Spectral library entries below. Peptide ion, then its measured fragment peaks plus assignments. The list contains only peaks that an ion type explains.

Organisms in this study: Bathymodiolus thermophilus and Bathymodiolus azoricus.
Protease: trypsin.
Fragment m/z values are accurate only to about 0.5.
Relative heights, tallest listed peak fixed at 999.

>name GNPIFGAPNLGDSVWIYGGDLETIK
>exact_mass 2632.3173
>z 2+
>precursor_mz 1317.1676
'1231.89': 999 [y23^2]; '1977.03': 978 [y18]
'1977.90': 562 [y18+i]; '995.47': 503 [y9]
'1294.57': 441 [y11]; '1126.74': 335 [y21^2]
'640.37': 275 [b7-17]; '1480.71': 255 [y13]
'1652.74': 232 [y15]; '1108.53': 231 [y10]
'832.41': 205 [y8]; '657.37': 159 [b7]
'989.29': 154 [y18^2]; '1295.69': 147 [y11+i]
'996.47': 133 [y9+i]; '981.55': 113 [b10]
'1653.73': 109 [y15+i]; '1621.64': 106 [b16-17]
'1153.47': 99 [b12]; '1784.67': 95 [b17-17]
'1766.92': 74 [y16+i]; '1526.52': 71 [b15+i]
'1525.60': 68 [b15]; '1481.74': 64 [y13+i]
'1620.74': 64 [b16-18]; '1765.87': 59 [y16]
'1109.58': 54 [y10+i]; '512.27': 53 [b5-17]
'1393.59': 53 [y12]; '1958.95': 48 [y18-18]
'1595.70': 46 [y14]; '1622.50': 42 [b16-17+i]
'641.40': 41 [b7-17+i]; '1394.72': 38 [y12+i]
'833.56': 36 [y8+i]; '982.53': 33 [b10+i]
'1154.63': 32 [b12+i]; '1785.76': 30 [b17-17+i]
'1240.55': 25 [b13]; '658.37': 22 [b7+i]
'1136.59': 22 [b12-17]; '718.47': 21 [y6]
'737.29': 18 [b8-17]
$$$$
Estimated confidence: high, 99%

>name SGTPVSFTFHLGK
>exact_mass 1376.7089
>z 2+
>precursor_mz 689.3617
'680.51': 999 [prec-18^2]; '567.02': 798 [y10^2]
'608.58': 204 [y11-18^2]; '936.50': 168 [y8]
'1132.52': 127 [y10]; '849.52': 109 [y7]
'1174.62': 68 [b11]; '918.53': 43 [y8-18]
'1133.54': 35 [y10+i]; '454.31': 33 [y4]
'601.41': 32 [y5]; '1035.47': 31 [y9]
'317.30': 31 [y3]; '442.36': 28 [b5]
'937.55': 26 [y8+i]
$$$$
Estimated confidence: high, 99%

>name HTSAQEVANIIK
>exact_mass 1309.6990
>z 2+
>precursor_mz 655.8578
'647.12': 999 [prec-18^2]; '1072.59': 107 [y10]
'239.19': 28 [b2]; '636.23': 27 [b6-18]
'1051.43': 23 [b10]; '1073.55': 22 [y10+i]
'526.37': 20 [b10^2]; '1164.66': 18 [b11]
$$$$
Estimated confidence: high, 99%

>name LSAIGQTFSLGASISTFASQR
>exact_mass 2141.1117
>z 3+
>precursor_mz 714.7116
'832.58': 999 [b17-18^2]; '664.93': 913 [b14-18^2]
'876.79': 722 [b18^2]; '390.27': 701 [y3]
'796.42': 676 [y7]; '461.33': 591 [y4]
'608.39': 481 [y5]; '759.05': 296 [b16-18^2]
'841.58': 195 [b17^2]; '797.53': 188 [y7+i]
'673.71': 167 [b14^2]; '570.38': 163 [b6]
'709.40': 156 [y6]; '879.51': 154 [y17^2]
'1018.58': 145 [b10]; '920.56': 143 [b19^2]
'373.27': 64 [y3-17]; '909.44': 58 [y8]
'590.33': 57 [y5-18]; '462.34': 57 [y4+i]
'671.49': 57 [b7]; '609.48': 54 [y5+i]
$$$$
Estimated confidence: high, 99%